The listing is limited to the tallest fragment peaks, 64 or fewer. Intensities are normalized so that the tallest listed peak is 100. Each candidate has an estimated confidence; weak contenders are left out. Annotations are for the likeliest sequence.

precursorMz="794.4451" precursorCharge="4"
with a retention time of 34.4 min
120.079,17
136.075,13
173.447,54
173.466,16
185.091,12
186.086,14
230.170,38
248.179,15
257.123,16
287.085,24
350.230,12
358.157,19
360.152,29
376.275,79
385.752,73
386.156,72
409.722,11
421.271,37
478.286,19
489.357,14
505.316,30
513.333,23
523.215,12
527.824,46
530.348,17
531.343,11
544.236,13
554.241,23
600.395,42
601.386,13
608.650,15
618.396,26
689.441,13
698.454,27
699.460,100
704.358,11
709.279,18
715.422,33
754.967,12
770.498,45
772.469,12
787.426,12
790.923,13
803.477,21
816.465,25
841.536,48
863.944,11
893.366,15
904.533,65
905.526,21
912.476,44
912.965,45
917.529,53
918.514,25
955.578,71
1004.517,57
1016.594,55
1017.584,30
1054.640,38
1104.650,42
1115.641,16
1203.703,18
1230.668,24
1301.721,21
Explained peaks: y1 376.275, y2 513.333, y4 715.422, y5 816.465, y6 917.529, y7 1016.594, y8 1115.641, y9 1230.668, y10 1301.721, y13++ 863.944, y14++ 912.476, y14+++ 608.650, y16++ 1004.517, b4 600.395, b5 699.460, b6 770.498, b7 841.536, b8 955.578, b9 1054.640, internal PS 185.091, internal AN 186.086, internal AAN 257.123, internal PFD 360.152, internal PFDY 523.215, internal PSPFD 544.236, internal PFDYAD 709.279, imm F 120.079, imm Y 136.075, tag ion 230.170
Assignment: [+229.1629]-ISGLVAANVIPSPFDYADVVTTTTHK[+229.1629]
Match probability: 0.99
Calculated monoisotopic mass: 3173.7378 Da; Mass error: +4.2 ppm; Intensity explained: 52%; Cleavages seen: 18 of 25; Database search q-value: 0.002; Measured neutral mass: 3173.751 Da; Specificity: one end was not made by the enzyme; Residues the ladder does not order: I1-L4, P11-S12, F14-Y16

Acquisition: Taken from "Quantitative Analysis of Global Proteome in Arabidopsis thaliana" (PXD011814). Organism of origin: Arabidopsis thaliana. Sample conditions: material: seedling. Digestion was done with trypsin. Peptides were fragmented with HCD and the spectra were recorded on Q Exactive.